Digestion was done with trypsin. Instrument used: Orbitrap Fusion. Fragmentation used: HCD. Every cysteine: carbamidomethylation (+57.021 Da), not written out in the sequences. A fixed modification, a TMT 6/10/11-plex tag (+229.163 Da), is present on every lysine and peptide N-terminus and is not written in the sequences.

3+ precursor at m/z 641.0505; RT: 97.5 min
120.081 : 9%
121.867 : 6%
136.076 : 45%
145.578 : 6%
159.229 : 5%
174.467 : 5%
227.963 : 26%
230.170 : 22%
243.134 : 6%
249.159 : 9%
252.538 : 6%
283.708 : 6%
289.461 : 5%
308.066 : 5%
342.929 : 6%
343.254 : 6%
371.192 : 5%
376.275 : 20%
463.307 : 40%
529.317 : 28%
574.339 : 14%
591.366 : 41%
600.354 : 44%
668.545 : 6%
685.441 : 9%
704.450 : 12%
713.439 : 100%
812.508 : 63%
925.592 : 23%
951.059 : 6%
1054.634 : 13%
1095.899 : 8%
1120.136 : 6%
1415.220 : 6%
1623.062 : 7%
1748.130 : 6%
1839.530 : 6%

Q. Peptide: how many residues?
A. Number of residues: 13.

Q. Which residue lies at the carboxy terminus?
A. It is lysine (K).

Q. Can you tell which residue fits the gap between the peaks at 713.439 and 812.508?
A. Difference 99.069, in line with valine (V) (residue mass 99.068).

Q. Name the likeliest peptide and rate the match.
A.
- IADAIVLEYLQSK, 99%

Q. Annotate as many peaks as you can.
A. 713.44: b5, 812.51: b6, 136.08: Y immonium, 600.35: b4, 591.37: y3, 463.31: y2, 529.32: b3, 925.59: b7, 230.17: tag ion, 376.28: y1, 574.34: y3-NH3, 1054.63: b8, 704.45: y4, 685.44: a5, 243.13: int(LE), 343.25: b1, 371.19: int(ADAI)